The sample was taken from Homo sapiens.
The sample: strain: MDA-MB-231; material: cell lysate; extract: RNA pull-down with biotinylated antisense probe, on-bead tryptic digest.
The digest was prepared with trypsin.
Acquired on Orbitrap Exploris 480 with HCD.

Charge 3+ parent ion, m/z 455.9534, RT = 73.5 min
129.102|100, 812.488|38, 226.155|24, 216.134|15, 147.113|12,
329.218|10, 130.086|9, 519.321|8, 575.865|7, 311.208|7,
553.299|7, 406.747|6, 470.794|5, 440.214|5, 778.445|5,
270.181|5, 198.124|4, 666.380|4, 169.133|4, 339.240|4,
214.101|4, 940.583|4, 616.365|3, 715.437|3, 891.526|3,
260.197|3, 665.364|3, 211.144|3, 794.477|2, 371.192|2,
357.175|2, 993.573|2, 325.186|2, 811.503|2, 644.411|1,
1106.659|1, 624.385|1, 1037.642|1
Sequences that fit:
1. SKLPKPVQDLIK, probability 0.99
Modified residues: none
Precursor mass error: -0.6 ppm
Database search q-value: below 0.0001
Measured neutral mass: 1364.838 Da
Order not shown by the fragments: S1-K2, Q8-D9
Matched peaks: {"y1-H2O": 129.102, "y1-NH3": 130.086, "y1": 147.113, "b2-H2O": 198.124, "internal LP": 211.144, "b2": 216.134, "internal PK": 226.155, "y2": 260.197, "b3-H2O": 311.208, "internal PVQ": 325.186, "b3": 329.218, "internal KLP": 339.240, "internal QDL": 357.175, "y7(2+)": 406.747, "internal PVQD": 440.214, "y8(2+)": 470.794, "y9(2+)": 519.321, "internal PVQDL": 553.299, "y10(2+)": 575.865, "y5": 616.365, "internal PKPVQD": 665.364, "internal PVQDLI": 666.380, "y6": 715.437, "y7-H2O": 794.477, "y7": 812.488, "y8": 940.583, "b9": 993.573, "y9": 1037.642, "b10": 1106.659}